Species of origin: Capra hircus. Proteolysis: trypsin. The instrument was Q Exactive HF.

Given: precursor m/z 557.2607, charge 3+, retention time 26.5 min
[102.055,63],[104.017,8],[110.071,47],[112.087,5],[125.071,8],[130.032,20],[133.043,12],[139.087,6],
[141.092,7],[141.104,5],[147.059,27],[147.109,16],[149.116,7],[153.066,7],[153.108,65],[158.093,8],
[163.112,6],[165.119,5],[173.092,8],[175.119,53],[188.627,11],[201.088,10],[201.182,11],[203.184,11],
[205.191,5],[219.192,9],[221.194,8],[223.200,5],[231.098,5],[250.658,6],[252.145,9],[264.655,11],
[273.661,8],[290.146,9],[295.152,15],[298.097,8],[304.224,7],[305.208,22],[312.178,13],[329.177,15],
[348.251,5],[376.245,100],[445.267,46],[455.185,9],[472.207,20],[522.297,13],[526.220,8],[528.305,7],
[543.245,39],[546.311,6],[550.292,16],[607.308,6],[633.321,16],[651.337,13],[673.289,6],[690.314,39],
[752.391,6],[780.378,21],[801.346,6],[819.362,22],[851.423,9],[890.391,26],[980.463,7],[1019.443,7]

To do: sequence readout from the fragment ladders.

The precursor, m/z 557.2607 with charge state 3+, has neutral mass 1668.760 Da.

We read the y series from the C-terminus, starting from water plus a proton (19.018):
y1 175.119: +156.101 = R
y2 312.178: +137.059 = H
y3 472.207: +160.029 = C(+57.02)
y4 543.245: +71.038 = A
y5 690.314: +147.069 = F
y6 819.362: +129.048 = E
y7 890.391: +71.029 = A
y8 1019.443: +129.052 = E
MH+ minus the last y ion: 650.32 = maybe C(+57.02) + W, after taking off the terminal +304.21; order not shown

From the N-terminus, the b series, with one proton (1.007) as its origin:
b1 376.245: +375.238 = A with the terminal +304.21
b 550.292: +174.047 = maybe S + S
b 651.337: +101.045 = T
b 780.378: +129.041 = E
b 851.423: +71.045 = A
b 980.463: +129.040 = E

What the steps support is (+304.21)-A<gap 174.047>TEAEFAC(+57.02)HR; they leave the rest open.

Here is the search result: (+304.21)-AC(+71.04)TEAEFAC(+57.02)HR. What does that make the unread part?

- C(+71.04): calculated 174.046, observed 174.047
Total: 1668.766 Da calculated, 1668.760 Da from the precursor.

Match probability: 0.90
Annotation:
| m/z | ion |
|---|---|
| 376.245 | b1 |
| 102.055 | immonium E |
| 175.119 | y1 |
| 110.071 | immonium H |
| 690.314 | y5 |
| 543.245 | y4 |
| 890.391 | y7 |
| 819.362 | y6 |
| 780.378 | b4 |
| 472.207 | y3 |
| 550.292 | b2 |
| 295.152 | y2-NH3 |
| 651.337 | b3 |
| 522.297 | a2 |
| 312.178 | y2 |
| 133.043 | immonium C(cam) |
| 201.088 | EA internal |
| 851.423 | b5 |
| 455.185 | y3-NH3 |
| 158.093 | y1-NH3 |
| 173.092 | EA-CO internal |
| 298.097 | C(+57.02)H internal |
| 526.220 | y4-NH3 |
| 980.463 | b6 |
| 1019.443 | y8 |
| 752.391 | a4 |
| 801.346 | y6-H2O |
| 673.289 | y5-NH3 |
| 348.251 | a1 |
| 112.087 | immonium R-NH3 |
| 231.098 | TE internal |